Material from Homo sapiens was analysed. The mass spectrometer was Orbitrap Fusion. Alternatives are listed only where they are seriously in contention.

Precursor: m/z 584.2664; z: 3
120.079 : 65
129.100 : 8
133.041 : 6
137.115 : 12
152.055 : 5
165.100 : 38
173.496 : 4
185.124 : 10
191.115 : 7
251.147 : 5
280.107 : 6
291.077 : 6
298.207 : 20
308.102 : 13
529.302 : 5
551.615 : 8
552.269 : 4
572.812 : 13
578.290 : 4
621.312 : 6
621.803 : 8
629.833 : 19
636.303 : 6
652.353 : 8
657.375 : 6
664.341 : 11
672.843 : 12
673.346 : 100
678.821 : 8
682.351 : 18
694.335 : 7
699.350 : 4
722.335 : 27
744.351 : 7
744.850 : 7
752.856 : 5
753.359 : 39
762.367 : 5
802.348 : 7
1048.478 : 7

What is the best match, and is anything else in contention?
FC[Carbamidomethyl]SNSGR[Label:13C(6)15N(4)]LS[Phospho]GPAELR[Label:13C(6)15N(4)]
Reliability: 95%
Not ruled out: none in contention

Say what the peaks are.
immonium F 120.079; immonium C(cam) 133.041; y1 185.124; a2 280.107; y2 298.207; b2 308.102; y10-H3PO4++ 529.302; y11-H3PO4++ 572.812; y10++ 578.290; y11++ 621.803; y12-H3PO4++ 629.833; y6 652.353; y13-H3PO4++ 673.346; y12++ 678.821; y13++ 722.335; y14-H3PO4++ 753.359; y14++ 802.348

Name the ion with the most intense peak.
m/z 673.346 is due to y13-H3PO4++, that is, the last 13 residues (SNSGRLSGPAELR), charge 2+ after loss of phosphoric acid.

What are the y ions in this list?
y1, y2, y6, y10, y11, y12, y13 and y14.